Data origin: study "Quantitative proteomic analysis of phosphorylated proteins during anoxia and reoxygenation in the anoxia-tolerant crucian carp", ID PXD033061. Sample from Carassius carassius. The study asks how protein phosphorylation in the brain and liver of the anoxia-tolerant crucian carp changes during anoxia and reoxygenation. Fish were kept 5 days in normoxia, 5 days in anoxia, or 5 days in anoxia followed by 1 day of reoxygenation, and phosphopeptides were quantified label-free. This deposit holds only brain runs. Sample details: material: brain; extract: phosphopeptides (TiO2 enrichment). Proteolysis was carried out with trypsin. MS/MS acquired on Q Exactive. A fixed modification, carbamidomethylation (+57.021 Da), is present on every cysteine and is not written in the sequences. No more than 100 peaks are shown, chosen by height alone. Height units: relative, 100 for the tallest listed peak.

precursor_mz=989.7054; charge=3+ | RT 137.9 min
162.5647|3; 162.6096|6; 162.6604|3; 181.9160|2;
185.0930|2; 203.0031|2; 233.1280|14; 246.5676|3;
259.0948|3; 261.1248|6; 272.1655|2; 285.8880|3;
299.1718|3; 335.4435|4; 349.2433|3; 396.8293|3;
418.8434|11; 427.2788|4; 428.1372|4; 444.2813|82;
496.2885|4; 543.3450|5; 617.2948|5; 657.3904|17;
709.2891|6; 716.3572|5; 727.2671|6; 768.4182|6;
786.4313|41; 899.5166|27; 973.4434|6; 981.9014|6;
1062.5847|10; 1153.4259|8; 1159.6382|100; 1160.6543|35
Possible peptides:
1. KQGS[Phospho]IDS[Phospho]DMEDS[Phospho]DCPYIENVPSIK [0.80]
2. other [0.20]
Precursor neutral mass: 2966.094 Da
Fragment matches: 185.0930: internal PS | 233.1280: internal PY-28 | 261.1248: internal PY | 444.2813: y4 | 496.2885: b5-98 | 543.3450: y5 | 617.2948: internal PYIEN | 657.3904: y6 | 709.2891: b6 | 716.3572: internal PYIENV | 768.4182: y7-18 | 786.4313: y7 | 899.5166: y8 | 1062.5847: y9 | 1153.4259: b10-98 | 1159.6382: y10